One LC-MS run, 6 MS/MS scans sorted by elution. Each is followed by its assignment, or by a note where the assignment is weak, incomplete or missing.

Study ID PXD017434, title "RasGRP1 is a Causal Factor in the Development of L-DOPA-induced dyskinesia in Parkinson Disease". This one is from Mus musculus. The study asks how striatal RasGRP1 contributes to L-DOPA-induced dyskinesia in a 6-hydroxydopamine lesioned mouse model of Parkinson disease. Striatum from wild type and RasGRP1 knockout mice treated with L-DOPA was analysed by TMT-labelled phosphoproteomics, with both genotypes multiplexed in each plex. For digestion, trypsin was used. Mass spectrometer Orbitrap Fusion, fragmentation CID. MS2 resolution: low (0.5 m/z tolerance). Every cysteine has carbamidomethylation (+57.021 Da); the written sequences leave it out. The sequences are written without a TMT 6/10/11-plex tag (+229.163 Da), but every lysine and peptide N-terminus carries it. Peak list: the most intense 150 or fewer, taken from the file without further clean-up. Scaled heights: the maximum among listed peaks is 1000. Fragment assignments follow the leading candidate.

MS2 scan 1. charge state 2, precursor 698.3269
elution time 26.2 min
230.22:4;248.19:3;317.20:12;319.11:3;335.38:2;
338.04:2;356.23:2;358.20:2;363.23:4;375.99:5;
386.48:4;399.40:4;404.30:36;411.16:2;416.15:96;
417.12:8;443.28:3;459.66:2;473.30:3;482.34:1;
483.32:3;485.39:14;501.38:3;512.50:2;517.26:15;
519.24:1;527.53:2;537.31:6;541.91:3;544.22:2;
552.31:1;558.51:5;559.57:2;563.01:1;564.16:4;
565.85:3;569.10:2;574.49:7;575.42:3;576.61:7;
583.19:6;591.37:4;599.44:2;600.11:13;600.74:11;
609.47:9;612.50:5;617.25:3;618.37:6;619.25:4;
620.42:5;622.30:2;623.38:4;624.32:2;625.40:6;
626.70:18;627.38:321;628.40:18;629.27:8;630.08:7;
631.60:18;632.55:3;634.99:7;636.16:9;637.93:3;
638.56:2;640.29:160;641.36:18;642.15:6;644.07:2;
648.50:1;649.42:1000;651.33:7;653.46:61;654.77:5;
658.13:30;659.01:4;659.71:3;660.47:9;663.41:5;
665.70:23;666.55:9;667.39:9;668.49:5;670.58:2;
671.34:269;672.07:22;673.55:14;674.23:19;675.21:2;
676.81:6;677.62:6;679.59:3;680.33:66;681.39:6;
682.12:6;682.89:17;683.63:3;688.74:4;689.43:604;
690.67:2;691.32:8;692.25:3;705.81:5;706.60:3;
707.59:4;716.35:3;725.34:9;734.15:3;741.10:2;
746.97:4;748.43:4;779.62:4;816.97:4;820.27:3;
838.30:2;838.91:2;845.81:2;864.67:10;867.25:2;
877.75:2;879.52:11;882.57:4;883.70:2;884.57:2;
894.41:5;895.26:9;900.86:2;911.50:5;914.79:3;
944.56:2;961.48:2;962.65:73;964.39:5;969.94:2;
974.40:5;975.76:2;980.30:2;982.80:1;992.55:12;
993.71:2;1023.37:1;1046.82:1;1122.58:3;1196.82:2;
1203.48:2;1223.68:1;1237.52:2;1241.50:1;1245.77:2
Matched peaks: 404.30 b2 | 649.42 precursor-H3PO4(2+) | 689.43 precursor-H2O(2+)
Peptide: SSPGQPSSS[+79.9663]PR 35%; alternatively SSPGQPSS[+79.9663]SPR 10%; alternatively SSPGQPS[+79.9663]SSPR 10%; alternatively another sequence or form 45%
The peaks do not settle the modification site.
Neutral mass: 1394.639 Da

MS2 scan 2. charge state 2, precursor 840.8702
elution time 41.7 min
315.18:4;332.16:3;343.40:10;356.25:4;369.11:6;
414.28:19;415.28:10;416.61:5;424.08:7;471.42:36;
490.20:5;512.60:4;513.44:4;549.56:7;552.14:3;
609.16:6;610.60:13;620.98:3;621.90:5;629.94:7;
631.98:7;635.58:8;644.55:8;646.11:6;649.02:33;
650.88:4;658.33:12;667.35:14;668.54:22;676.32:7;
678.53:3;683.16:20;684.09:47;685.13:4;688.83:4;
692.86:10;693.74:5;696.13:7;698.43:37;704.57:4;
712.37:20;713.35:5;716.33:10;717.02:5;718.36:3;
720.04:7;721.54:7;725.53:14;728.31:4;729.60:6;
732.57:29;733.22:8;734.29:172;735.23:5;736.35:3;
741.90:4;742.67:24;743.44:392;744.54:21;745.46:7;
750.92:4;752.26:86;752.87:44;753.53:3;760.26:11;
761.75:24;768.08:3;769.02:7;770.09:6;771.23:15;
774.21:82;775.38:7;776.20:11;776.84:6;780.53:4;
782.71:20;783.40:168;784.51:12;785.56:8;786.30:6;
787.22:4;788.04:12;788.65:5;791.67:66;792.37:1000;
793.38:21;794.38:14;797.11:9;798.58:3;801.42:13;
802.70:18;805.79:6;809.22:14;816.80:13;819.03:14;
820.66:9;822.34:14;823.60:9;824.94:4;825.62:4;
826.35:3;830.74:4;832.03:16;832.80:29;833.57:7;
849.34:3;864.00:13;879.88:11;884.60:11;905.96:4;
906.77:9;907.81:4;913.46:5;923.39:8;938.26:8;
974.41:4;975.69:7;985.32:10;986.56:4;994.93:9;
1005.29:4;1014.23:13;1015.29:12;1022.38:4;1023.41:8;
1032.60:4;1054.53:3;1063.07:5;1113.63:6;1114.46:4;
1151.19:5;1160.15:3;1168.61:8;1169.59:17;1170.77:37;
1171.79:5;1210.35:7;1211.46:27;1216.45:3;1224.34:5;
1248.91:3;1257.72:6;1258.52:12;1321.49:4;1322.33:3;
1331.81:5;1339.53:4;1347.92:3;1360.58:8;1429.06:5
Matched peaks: 471.42 b2 | 649.02 b10-H3PO4(2+) | 732.57 b11-H3PO4(2+) | 792.37 precursor-H3PO4(2+)
Peptide: IQPVTHS[+79.9663]GQHS[+79.9663]T 45%; alternatively IQPVT[+79.9663]HSGQHS[+79.9663]T 40%; alternatively another sequence or form 15%
The peaks do not settle the modification site.
Neutral mass: 1679.726 Da

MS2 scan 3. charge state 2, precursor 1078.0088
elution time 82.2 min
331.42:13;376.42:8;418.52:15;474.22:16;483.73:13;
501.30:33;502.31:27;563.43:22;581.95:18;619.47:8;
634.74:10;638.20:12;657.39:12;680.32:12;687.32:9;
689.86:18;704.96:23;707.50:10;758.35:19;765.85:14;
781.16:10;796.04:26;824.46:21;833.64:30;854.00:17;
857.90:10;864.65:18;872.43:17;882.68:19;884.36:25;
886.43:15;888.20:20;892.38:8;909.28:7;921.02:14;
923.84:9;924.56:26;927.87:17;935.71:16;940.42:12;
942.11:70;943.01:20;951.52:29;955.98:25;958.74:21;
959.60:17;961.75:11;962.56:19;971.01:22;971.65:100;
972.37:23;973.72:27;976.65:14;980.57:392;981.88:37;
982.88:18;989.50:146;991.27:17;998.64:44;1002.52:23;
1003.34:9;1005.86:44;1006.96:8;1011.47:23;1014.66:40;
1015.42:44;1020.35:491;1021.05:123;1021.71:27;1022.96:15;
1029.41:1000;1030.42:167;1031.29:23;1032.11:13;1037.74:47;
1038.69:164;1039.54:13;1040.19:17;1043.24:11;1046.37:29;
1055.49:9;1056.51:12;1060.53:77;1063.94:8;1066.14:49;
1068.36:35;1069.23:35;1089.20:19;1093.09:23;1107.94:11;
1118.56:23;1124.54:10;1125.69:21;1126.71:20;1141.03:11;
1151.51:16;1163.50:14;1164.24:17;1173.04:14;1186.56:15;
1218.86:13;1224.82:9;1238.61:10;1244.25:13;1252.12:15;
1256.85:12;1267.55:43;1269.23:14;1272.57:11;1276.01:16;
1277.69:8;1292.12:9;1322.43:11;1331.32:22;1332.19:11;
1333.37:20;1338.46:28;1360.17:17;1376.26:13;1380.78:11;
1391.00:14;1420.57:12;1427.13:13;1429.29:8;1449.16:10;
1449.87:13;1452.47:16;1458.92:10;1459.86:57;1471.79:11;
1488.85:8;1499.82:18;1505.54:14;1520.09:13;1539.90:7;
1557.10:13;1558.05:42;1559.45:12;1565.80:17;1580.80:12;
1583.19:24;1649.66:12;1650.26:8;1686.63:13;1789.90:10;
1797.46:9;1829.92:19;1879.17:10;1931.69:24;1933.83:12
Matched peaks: 501.30 b3-H3PO4 | 951.52 b6 | 1020.35 b7-H3PO4 | 1029.41 precursor-H3PO4(2+) | 1069.23 precursor-H2O(2+) | 1118.56 b7 | 1459.86 y11
Peptide: TST[+79.9663]PVRS[+79.9663]PGGSTMMK 25%; alternatively TST[+79.9663]PVRSPGGS[+79.9663]TMMK 15%; alternatively TSTPVRS[+79.9663]PGGS[+79.9663]TMMK 15%; alternatively TST[+79.9663]PVRSPGGST[+79.9663]MMK 10%; alternatively another sequence or form 35%
The peaks do not settle the modification site.
Neutral mass: 2154.003 Da

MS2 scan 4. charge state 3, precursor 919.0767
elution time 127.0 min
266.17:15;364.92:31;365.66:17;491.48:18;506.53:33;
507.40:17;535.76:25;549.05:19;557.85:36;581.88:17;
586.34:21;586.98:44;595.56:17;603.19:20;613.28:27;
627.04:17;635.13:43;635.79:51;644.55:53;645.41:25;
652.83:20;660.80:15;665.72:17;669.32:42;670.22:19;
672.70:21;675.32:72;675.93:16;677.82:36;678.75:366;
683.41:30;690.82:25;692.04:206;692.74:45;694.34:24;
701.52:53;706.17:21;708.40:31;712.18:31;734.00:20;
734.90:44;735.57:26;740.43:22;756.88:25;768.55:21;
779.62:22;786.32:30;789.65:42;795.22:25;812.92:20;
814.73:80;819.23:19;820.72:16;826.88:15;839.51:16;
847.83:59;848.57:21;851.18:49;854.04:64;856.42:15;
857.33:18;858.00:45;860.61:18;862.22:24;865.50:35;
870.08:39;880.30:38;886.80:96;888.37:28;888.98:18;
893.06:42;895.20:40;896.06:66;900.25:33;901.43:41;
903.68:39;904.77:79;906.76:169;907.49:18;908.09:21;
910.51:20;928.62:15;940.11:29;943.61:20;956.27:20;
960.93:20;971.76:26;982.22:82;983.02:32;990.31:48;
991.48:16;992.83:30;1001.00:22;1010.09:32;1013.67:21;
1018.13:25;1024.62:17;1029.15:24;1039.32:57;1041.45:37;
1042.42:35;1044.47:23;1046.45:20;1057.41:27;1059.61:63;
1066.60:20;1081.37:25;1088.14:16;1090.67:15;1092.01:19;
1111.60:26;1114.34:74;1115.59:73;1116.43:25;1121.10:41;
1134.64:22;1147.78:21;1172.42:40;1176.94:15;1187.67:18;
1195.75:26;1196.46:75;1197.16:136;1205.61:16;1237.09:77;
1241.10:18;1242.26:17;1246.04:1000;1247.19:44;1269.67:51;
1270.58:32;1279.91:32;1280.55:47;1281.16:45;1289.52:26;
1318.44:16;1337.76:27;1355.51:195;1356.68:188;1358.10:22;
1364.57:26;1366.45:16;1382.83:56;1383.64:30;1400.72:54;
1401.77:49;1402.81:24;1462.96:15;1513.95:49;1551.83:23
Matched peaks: 678.75 y13(2+) | 692.04 b11-H2O(2+) | 886.80 precursor-H3PO4(3+) | 1114.34 y10 | 1246.04 b22(2+) | 1355.51 y13 | 1356.68 y13 iso1 | 1400.72 b11 | 1401.77 b11 iso1
Peptide: TLSQS[+79.9663]SESGTLPSGPPGHTMEVSC 30%; alternatively TLSQSS[+79.9663]ESGTLPSGPPGHTMEVSC 25%; alternatively TLS[+79.9663]QSSESGTLPSGPPGHTMEVSC 20%; alternatively T[+79.9663]LSQSSESGTLPSGPPGHTMEVSC 5%; alternatively another sequence or form 20%
The peaks do not settle the modification site.
Species: Mus musculus
Neutral mass: 2754.208 Da

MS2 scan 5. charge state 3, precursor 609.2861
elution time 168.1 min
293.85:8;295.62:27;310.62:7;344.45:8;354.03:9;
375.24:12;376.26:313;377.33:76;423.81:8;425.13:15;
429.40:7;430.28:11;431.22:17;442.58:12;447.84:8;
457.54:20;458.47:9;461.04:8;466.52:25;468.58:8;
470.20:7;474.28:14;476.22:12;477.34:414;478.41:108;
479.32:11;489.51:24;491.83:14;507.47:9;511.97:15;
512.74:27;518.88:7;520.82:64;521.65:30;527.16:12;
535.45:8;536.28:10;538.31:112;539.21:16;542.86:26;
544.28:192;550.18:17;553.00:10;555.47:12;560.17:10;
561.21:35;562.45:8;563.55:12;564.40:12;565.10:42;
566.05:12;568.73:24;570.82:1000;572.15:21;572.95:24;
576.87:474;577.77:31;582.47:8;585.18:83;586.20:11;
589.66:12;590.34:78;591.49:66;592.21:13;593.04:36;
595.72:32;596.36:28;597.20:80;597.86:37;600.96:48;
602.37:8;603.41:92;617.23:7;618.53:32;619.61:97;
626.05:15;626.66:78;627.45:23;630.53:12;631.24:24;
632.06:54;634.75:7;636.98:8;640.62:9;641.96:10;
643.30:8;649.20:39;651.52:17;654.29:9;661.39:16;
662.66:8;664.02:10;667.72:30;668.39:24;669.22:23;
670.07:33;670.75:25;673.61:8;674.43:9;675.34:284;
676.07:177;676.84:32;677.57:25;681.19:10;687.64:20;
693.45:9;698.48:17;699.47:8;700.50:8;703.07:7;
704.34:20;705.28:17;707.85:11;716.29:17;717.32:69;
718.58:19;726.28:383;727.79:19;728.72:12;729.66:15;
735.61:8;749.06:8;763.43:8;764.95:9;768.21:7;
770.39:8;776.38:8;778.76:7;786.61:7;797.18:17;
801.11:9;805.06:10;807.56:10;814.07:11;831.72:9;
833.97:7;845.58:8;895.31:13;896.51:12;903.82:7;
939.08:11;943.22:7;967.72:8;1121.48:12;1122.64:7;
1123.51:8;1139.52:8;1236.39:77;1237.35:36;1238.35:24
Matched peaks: 376.26 y1 | 377.33 y1 iso1 | 466.52 y6(2+) | 477.34 y2 | 478.41 y2 iso1 | 544.28 b3-NH3 | 576.87 precursor-H3PO4(3+) | 590.34 y3 | 603.41 precursor-H2O(3+) | 675.34 b9(2+) | 726.28 b10(2+) | 1236.39 b8 | 1237.35 b8 iso1
Peptide: SLMS[+79.9663]S[+79.9663]PEDLTK 70%; alternatively S[+79.9663]LMSS[+79.9663]PEDLTK 25%
The peaks do not settle the modification site.
Species: Mus musculus
Neutral mass: 1824.836 Da

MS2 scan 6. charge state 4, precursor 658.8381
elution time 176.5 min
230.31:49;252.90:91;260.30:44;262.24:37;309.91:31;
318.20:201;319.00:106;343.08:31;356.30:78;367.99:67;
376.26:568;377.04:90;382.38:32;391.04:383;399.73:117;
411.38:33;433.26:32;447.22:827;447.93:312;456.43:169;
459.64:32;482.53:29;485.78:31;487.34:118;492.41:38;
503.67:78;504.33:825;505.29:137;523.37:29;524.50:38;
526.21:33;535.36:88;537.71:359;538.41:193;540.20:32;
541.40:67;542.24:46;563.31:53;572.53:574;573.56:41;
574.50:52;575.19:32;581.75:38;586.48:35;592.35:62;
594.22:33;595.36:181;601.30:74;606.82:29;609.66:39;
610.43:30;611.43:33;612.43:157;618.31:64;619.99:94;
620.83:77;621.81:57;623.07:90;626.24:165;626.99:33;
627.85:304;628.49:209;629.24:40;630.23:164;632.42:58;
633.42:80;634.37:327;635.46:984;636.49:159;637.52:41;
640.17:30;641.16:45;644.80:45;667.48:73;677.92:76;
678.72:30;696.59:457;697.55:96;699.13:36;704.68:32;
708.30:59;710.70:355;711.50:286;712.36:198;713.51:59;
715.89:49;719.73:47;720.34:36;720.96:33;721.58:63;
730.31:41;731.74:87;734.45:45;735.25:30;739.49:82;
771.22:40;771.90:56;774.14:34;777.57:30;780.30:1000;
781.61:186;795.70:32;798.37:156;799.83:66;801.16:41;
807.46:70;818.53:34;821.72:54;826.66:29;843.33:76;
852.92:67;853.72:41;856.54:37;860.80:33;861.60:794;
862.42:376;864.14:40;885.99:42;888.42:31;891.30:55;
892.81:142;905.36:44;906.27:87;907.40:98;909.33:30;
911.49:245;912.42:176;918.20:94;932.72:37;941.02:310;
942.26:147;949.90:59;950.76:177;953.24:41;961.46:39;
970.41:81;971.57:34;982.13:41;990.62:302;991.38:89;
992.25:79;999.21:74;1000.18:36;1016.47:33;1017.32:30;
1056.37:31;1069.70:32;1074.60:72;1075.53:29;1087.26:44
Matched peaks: 252.90 y2(2+) | 318.20 y3(2+) | 376.26 y1 | 456.43 b7(2+) | 487.34 y2-NH3 | 504.33 y2 | 505.29 y2 iso1 | 541.40 b3 | 572.53 b9-H3PO4(2+) | 612.43 b4 or b9-H2O(2+) | 634.37 precursor-H3PO4(4+) | 635.46 y3 | 636.49 y3 iso1 | 696.59 y10(2+) | 734.45 y4 | 780.30 y11(2+) | 798.37 b6 | 861.60 y12(2+) | 911.49 b7 | 912.42 b7 iso1 | 918.20 y13(2+) | 941.02 b15-H2O(2+) | 950.76 b16-H3PO4(2+) | 990.62 b16-H2O(2+) | 1074.60 b8 | 1075.53 b8 iso1
Peptide: LPTAVSLYS[+79.9663]PTDEQSVMQK 80%; alternatively LPTAVSLYSPTDEQS[+79.9663]VMQK 10%; alternatively LPTAVSLYSPT[+79.9663]DEQSVMQK 5%
The peaks do not settle the modification site.
Species: Mus musculus
Neutral mass: 2631.323 Da